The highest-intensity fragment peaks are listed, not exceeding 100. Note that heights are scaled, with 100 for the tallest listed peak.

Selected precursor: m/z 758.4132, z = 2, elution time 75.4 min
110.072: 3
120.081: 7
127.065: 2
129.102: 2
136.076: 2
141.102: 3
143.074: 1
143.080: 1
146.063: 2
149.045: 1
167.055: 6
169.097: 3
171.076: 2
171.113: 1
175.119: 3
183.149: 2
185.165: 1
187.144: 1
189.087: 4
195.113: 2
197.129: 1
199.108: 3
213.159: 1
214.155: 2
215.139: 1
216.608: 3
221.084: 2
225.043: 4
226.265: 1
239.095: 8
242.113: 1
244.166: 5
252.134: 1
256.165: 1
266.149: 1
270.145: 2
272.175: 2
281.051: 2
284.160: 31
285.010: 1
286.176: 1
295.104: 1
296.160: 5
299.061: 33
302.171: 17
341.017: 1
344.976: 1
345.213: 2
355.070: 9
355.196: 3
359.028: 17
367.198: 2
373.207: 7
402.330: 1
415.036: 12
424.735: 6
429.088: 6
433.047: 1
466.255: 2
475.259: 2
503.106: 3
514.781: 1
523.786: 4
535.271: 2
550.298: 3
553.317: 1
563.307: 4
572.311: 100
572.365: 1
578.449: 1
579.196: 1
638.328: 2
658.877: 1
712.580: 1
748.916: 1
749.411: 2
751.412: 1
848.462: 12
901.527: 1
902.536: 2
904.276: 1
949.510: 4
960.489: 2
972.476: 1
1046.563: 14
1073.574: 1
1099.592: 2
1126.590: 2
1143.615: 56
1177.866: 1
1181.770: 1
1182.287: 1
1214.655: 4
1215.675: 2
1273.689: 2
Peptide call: STLAPPTPITQSFR
Match confidence: very strong
Molecular formula: C68H110N18O21
Monoisotopic mass: 1514.8093 Da
Mass error: +1.7 ppm
Matched intensity: 64%
Bonds covered: 9 of 13
Species: Phaffia rhodozyma
Neutral mass: 1514.812 Da
Order not fixed by the main ion series: S1-T2, T10-F13
Ions assigned: 120.081 imm(F); 141.102 int(AP-CO); 169.097 int(AP); 171.076 b2-H2O; 171.113 int(PT-CO); 175.119 y1; 187.144 int(TL-CO); 189.087 b2; 195.113 int(PP); 197.129 int(TL-H2O); 199.108 int(PT); 215.139 int(TL); 266.149 int(APP); 284.160 b3-H2O; 286.176 int(TLA); 296.160 int(PPT); 302.171 b3; 345.213 a4; 355.196 b4-H2O; 367.198 int(APPT); 373.207 b4; 424.735 y7++; 466.255 y8-H2O++; 475.259 y8++; 514.781 y9-H2O++; 523.786 y9++; 563.307 y10-H2O++; 572.311 y10++; 638.328 y5; 749.411 prec-H2O++; 751.412 y6; 848.462 y7; 949.510 y8; 1046.563 y9; 1126.590 y10-NH3; 1143.615 y10; 1214.655 y11

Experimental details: Sample species: Phaffia rhodozyma. The proteins were cleaved with trypsin. Tandem mass spectra were obtained on Q Exactive HF-X by means of HCD fragmentation.